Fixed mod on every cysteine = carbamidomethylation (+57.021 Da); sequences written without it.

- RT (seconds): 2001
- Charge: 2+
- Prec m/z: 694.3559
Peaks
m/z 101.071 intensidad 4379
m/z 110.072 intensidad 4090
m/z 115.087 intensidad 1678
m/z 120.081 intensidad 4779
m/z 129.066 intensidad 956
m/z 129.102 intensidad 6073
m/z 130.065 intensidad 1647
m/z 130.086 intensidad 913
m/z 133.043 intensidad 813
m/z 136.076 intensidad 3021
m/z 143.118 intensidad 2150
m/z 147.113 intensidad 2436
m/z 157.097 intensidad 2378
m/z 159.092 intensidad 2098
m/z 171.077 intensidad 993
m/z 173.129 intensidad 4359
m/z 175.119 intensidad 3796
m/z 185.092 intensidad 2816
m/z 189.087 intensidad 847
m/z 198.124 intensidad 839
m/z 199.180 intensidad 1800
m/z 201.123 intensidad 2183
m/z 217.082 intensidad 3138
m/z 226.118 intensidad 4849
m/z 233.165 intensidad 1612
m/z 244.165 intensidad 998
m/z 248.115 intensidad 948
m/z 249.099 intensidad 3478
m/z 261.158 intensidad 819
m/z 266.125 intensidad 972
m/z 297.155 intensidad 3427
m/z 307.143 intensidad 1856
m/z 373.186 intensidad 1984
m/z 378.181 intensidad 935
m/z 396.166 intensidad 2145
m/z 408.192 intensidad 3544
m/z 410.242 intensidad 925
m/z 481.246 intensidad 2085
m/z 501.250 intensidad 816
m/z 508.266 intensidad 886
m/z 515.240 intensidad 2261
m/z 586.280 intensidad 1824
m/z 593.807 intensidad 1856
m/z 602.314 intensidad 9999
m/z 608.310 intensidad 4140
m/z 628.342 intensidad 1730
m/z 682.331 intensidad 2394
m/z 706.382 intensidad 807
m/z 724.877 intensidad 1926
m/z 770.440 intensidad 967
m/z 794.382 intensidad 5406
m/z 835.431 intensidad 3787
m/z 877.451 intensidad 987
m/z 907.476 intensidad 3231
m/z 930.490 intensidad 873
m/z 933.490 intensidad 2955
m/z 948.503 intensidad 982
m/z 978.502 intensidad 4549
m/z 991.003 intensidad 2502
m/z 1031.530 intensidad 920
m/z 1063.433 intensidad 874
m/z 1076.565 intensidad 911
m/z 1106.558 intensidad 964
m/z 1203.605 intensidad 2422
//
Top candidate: PSPQAIWSITCK
Probability correct: 0.99
Modified residues: only the fixed ones
Matched intensity: 44%
Species: Homo sapiens
Interpreted peaks: 147.113 (y1); 307.143 (y2); 408.192 (y3); 608.310 (y5); 794.382 (y6); 907.476 (y7); 978.502 (y8); 1106.558 (y9); 1203.605 (y10); 602.314 (y10++); 185.092 (b2); 481.246 (b5); 129.102 (y1-H2O); 130.086 (y1-NH3); 593.807 (y10-NH3++); 157.097 (a2); 297.155 (internal PQA); 410.242 (internal PQAI); 101.071 (immonium Q); 133.043 (immonium C(cam)); 159.092 (immonium W)

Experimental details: The origin of the sample is Homo sapiens. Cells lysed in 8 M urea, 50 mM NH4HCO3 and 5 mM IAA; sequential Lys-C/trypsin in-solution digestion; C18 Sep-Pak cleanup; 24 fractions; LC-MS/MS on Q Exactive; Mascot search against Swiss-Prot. Conditions of this sample: run type: fraction series; strain: MHCC97H; material: cells; health: hepatocellular carcinoma; method: Q Exactive, data-dependent LC-MS/MS; fraction: fraction 16. For these spectra the fragmentation method was HCD.